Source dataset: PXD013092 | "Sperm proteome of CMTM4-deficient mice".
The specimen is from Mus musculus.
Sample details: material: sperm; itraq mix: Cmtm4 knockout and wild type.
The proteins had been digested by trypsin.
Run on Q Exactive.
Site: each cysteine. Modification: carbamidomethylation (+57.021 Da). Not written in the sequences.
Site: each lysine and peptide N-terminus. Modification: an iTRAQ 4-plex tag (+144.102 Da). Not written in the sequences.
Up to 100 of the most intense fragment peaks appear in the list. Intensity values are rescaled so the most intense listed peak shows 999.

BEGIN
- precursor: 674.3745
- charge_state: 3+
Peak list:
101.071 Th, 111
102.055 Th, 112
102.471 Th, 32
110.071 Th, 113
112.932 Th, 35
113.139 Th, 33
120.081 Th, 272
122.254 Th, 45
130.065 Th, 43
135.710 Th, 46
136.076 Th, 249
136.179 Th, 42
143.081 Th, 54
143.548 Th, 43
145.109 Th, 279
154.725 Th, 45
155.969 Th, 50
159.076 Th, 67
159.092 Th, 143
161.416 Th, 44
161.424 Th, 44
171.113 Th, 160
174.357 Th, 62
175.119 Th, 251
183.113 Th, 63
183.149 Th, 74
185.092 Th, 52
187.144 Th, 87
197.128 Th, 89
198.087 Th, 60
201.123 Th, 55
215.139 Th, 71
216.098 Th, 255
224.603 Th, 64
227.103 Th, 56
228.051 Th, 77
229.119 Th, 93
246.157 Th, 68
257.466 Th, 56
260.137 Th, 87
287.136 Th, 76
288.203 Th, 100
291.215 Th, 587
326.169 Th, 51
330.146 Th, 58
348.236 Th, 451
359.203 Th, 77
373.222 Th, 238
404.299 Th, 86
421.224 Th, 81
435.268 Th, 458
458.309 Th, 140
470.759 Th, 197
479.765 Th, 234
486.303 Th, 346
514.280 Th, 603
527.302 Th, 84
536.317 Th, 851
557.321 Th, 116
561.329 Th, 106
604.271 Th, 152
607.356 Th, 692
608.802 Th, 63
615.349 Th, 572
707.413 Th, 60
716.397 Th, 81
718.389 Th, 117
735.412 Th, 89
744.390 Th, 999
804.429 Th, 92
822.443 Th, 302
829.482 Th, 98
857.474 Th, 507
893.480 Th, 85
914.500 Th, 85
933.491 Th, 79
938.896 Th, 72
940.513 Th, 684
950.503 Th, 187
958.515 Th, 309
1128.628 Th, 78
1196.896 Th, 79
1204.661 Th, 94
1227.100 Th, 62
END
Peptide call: DLLEELTLGASQATSGK
Confidence: high
Runners-up: none in contention
Bond coverage: 16 of 16; Protein: Antizyme inhibitor 2 (Azin2, Q8BVM4); Location: 21-37; Order taken from the database: none
Assignments: 101.071 [immonium Q], 102.055 [immonium E], 145.109 [whole tag], 159.076 [int(AS)], 171.113 [int(LG)], 187.144 [int(LT-28)], 197.128 [int(LT-18)], 198.087 [int(SQ-18)], 215.139 [int(LT)], 216.098 [int(SQ)], 260.137 [b1], 287.136 [int(ASQ)], 291.215 [y1], 348.236 [y2], 359.203 [y6-18^2+], 373.222 [b2], 435.268 [y3], 458.309 [a3], 486.303 [b3], 536.317 [y4], 607.356 [y5], 615.349 [b4], 716.397 [a5], 718.389 [y6-17], 735.412 [y6], 744.390 [b5], 804.429 [y7-18], 822.443 [y7], 829.482 [a6], 857.474 [b6], 893.480 [y8], 940.513 [b7-18], 950.503 [y9], 958.515 [b7], 1128.628 [b9]